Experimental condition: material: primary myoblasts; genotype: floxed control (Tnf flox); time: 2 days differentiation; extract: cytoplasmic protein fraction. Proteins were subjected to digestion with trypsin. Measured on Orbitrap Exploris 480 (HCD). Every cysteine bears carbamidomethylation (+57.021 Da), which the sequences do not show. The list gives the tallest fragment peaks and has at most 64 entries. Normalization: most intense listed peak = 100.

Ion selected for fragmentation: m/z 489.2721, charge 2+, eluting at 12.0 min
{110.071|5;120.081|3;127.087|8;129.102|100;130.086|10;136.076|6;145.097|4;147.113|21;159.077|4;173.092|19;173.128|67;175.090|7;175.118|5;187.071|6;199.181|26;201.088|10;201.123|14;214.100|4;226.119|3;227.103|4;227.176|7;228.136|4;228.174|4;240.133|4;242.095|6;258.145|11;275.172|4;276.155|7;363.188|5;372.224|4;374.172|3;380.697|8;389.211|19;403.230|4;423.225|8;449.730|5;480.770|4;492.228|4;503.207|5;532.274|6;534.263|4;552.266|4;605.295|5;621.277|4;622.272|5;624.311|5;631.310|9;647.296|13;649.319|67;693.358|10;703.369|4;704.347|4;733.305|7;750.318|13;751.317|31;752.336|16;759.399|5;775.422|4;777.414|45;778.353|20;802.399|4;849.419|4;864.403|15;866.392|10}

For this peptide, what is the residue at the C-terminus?
The residue is lysine (K).

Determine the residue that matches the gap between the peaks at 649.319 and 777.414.
Delta = 128.095; match: lysine (K) (residue mass 128.095).

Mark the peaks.
147.113,y1+
276.155,y2+
423.225,y3+
552.266,y4+
649.319,y5+
777.414,y6+
389.211,y6++
201.123,b2+
129.102,y1-H2O+
130.086,y1-NH3+
258.145,y2-H2O+
631.310,y5-H2O+
759.399,y6-H2O+
380.697,y6-NH3++
173.128,a2+
227.103,int(PE)
374.172,int(PEF)
120.081,imm(F)

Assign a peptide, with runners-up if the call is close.
1. TVKPEFEK	99%

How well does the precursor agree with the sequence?
Referenced to the computed m/z of 489.2687, the error is +6.8 ppm.

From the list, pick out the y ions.
y1, y2, y3, y4, y5 and y6.

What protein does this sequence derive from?
Atrial natriuretic peptide receptor 3 (Npr3, P70180), residues 322 to 329.

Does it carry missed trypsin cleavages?
No missed cleavages.